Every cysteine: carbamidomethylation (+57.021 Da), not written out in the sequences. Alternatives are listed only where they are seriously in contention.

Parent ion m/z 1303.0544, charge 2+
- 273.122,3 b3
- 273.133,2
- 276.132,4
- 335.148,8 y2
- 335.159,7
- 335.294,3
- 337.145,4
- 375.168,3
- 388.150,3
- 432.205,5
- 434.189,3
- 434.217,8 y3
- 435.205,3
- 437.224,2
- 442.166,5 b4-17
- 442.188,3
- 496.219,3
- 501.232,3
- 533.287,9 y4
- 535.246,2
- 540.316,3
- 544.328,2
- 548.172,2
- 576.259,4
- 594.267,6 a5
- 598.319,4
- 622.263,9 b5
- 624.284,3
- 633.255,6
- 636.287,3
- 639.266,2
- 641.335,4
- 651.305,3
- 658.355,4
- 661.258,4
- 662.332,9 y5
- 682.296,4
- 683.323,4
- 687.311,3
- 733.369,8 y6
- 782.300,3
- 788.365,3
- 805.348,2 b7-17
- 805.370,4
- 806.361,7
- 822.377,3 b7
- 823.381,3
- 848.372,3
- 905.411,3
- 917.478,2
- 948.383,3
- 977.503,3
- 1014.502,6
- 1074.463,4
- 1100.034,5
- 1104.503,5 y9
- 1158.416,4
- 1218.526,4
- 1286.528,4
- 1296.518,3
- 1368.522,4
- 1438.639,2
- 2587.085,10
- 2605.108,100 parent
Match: GNTWYTVCDAAFDQQDAEVVCR
Assignment confidence: good
Modifications: only the fixed ones | Elemental formula: C110H161N31O39S2 | Calculated monoisotopic mass: 2604.1009 Da | Error: -2.6 ppm | Intensity explained: 49% | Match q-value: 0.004 | Neutral mass: 2604.094 Da | Order taken from the database: G1-T3, W4-Y5, T6-V7, C8-D13, Q14-D16, C21-R22

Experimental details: Sample details: extract: PBS wash with protease inhibitors. Proteins were subjected to digestion with trypsin. Spectra were acquired on timsTOF Pro.